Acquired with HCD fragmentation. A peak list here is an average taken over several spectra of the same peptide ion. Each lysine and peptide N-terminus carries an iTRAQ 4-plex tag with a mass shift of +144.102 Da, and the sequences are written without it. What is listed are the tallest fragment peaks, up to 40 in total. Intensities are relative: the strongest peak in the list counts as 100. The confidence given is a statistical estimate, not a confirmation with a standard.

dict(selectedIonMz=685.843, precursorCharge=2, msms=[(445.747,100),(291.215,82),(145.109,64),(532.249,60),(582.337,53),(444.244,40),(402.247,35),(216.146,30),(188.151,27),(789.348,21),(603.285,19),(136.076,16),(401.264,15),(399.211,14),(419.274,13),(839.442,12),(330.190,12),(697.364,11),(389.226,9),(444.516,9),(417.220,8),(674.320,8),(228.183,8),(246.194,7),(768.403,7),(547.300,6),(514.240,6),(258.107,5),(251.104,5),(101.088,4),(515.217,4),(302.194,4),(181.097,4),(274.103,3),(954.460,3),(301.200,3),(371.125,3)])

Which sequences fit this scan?
ANSDAADYQK, very strong

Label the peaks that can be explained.
136.076 Imm-Y | 145.109 tag ion | 188.151 a1+ | 216.146 b1+ | 258.107 int(DAA) | 274.103 int(SDA) | 291.215 y1+ | 302.194 a2+ | 330.190 b2+ | 389.226 a3+ | 399.211 b3-H2O+ | 401.264 y2-H2O+ | 402.247 y2-NH3+ | 417.220 b3+ | 419.274 y2+ | 514.240 b4-H2O+ | 515.217 b4-NH3+ | 532.249 b4+ | 582.337 y3+ | 603.285 b5+ | 674.320 b6+ | 697.364 y4+ | 768.403 y5+ | 789.348 b7+ | 839.442 y6+ | 954.460 y7+

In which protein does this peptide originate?
Small ribosomal subunit protein eS6z (RPS6A, O48549), residues 206 to 215; it is shared, with other genes numbering 1.

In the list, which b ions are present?
b1, b2, b3, b4, b5, b6 and b7.